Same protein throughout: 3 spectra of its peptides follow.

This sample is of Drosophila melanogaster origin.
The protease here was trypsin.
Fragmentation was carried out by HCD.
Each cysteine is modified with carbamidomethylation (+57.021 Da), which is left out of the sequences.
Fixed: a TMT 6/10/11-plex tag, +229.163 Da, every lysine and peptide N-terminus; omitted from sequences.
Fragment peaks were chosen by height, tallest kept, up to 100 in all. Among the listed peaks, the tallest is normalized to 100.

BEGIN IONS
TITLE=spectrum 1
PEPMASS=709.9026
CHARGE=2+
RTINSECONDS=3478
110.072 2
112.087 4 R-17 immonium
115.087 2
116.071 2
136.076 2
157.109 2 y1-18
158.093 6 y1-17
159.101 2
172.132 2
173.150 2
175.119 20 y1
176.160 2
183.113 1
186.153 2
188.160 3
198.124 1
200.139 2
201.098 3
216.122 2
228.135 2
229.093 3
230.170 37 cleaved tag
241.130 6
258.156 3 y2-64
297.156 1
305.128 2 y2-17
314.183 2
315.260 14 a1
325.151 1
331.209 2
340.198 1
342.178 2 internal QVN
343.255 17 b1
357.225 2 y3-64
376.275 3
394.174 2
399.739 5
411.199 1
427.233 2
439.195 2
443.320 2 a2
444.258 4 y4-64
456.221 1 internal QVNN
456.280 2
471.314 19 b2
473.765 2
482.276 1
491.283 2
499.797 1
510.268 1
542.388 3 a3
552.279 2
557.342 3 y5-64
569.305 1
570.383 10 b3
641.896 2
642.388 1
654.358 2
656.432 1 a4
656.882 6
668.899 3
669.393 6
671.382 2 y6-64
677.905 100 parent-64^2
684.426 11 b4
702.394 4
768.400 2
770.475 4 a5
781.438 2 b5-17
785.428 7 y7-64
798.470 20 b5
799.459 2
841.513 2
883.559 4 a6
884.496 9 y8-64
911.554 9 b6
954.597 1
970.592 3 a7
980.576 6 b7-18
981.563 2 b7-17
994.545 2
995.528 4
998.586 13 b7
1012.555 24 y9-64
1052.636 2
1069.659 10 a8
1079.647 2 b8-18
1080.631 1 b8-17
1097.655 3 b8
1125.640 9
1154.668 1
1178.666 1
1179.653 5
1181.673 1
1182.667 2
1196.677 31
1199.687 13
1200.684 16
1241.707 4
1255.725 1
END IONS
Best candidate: IQVNNLSVM(ox)R
Match confidence: confident, 99%

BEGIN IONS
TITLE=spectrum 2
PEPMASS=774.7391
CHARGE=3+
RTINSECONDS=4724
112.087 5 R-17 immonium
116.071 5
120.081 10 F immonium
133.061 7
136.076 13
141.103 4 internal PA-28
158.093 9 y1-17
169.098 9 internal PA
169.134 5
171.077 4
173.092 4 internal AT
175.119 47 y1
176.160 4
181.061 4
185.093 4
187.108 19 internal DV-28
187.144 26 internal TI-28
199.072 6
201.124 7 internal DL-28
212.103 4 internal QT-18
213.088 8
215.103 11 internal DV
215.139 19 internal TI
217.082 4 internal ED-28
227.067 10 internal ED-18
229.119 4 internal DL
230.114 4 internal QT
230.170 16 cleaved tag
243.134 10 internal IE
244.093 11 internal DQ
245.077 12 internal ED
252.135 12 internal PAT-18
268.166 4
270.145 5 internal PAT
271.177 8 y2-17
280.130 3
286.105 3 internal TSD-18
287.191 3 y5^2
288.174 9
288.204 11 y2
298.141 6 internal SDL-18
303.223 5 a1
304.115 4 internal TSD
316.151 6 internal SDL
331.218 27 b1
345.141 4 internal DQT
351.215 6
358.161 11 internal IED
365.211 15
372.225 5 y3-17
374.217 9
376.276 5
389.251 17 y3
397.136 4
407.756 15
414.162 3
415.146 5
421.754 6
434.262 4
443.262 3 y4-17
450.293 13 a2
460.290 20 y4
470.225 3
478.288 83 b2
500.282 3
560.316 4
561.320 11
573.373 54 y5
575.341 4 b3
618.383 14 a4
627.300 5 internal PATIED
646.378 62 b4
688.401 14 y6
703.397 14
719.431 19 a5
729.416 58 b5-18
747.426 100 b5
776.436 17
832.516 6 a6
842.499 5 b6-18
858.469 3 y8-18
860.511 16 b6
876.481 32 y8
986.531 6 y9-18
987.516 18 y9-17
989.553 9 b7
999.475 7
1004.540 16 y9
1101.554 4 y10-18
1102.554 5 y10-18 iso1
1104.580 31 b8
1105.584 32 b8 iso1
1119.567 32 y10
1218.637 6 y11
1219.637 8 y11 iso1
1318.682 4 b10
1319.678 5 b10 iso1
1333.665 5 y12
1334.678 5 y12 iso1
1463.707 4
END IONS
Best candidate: TFPATIEDVDQTSDLATLR
Match confidence: confident, 99%

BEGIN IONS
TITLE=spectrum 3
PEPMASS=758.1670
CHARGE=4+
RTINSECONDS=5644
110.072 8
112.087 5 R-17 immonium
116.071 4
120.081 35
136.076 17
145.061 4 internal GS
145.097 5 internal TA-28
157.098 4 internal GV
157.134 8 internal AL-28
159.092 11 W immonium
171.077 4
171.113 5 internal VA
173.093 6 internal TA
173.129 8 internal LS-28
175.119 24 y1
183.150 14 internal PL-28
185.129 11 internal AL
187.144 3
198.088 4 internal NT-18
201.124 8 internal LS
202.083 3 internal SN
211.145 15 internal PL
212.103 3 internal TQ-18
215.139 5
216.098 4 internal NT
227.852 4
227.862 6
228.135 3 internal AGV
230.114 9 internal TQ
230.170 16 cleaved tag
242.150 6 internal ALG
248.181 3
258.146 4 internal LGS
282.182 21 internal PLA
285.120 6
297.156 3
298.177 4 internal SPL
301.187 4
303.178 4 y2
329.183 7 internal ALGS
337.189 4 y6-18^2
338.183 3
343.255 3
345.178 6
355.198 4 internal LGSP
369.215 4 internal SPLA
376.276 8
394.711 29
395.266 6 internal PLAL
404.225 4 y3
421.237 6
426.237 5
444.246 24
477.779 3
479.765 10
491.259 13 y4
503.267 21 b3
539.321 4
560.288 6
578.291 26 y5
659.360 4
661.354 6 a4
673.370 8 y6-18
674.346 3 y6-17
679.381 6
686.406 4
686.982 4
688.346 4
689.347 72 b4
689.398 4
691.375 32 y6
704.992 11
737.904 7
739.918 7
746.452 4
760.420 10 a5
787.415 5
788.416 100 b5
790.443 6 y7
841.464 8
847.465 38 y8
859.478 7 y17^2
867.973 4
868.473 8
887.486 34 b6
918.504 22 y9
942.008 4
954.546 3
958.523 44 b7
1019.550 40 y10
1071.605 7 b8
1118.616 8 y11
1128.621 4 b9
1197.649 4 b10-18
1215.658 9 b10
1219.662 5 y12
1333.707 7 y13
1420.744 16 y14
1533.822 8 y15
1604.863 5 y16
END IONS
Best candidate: SGEWVVALGSPLALSNTVTAGVISSTQR
Match confidence: confident, 99%

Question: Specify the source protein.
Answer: Serine protease HTRA2, mitochondrial (HtrA2, Q9VFJ3).

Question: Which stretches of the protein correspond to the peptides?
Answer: TFPATIEDVDQTSDLATLR (176-194), IQVNNLSVMR (195-204), SGEWVVALGSPLALSNTVTAGVISSTQR (213-240).

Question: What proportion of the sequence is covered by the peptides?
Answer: Together they cover 57 out of 422 residues (14%).